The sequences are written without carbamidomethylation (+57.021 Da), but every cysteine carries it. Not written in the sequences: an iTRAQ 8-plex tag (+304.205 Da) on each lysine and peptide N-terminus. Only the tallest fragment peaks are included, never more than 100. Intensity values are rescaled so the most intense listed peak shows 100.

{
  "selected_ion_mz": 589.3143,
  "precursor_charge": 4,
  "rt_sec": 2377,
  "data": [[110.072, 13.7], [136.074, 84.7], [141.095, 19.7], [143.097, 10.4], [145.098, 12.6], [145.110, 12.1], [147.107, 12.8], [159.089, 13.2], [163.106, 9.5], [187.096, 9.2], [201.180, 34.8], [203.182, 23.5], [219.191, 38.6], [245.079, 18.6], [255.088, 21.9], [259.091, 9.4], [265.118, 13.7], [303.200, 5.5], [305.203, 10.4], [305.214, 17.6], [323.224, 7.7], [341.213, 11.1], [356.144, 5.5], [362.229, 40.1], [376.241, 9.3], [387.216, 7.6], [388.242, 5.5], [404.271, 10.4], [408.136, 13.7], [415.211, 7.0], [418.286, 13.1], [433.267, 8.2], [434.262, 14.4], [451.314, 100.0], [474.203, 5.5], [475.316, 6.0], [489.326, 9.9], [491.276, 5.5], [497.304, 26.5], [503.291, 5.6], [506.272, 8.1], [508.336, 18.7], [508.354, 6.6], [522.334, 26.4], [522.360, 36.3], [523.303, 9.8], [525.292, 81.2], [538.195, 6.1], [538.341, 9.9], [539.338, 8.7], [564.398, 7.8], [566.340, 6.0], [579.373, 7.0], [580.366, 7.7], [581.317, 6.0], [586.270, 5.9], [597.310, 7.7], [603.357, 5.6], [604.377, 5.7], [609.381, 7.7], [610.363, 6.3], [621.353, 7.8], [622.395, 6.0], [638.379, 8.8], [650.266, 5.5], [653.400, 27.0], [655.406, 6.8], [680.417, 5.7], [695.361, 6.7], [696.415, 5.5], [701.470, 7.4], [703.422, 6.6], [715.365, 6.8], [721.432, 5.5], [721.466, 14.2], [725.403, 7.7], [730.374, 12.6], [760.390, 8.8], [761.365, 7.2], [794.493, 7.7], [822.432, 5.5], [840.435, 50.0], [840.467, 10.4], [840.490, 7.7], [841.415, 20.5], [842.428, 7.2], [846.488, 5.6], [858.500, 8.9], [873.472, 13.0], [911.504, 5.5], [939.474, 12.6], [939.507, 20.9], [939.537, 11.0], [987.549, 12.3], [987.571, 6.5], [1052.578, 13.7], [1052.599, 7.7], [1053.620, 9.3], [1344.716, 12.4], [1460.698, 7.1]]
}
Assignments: y1 +K = 451.314; y2 +A = 522.360; y3 +M = 653.400; b1 +G = 362.229; b2 +Y = 525.292; b3 +I = 638.379; b4 +S = 725.403; b5 +D = 840.435; b6 +V = 939.507; b7 +I = 1052.599; b9 +YE = 1344.716; b5-H2O = 822.432; a2 = 497.304; a6 = 911.504; internal YED = 408.136; Y immonium = 136.074; tag ion = 305.214
Sequence: GYISDVIYEDEIMAK
Match confidence: 0.99
Modifications: only the fixed ones | Formula: C92[13C]14H168N22[15N]2O33S | Precursor error: -2.4 ppm | Matched intensity: 39% | Bond coverage: 11 of 14 | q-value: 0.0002 | From protein: Peptidase S49 domain-containing protein (Ahy_A01g000265, A0A445EJV1) | Residues: 298-312 | Protein's organism: Arachis hypogaea | Residues the ladder does not order: Y8-E9, D10-I12

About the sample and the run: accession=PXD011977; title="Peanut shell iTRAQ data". The sample was obtained from Arachis hypogaea. The protease here was trypsin. The instrument used was TripleTOF 5600.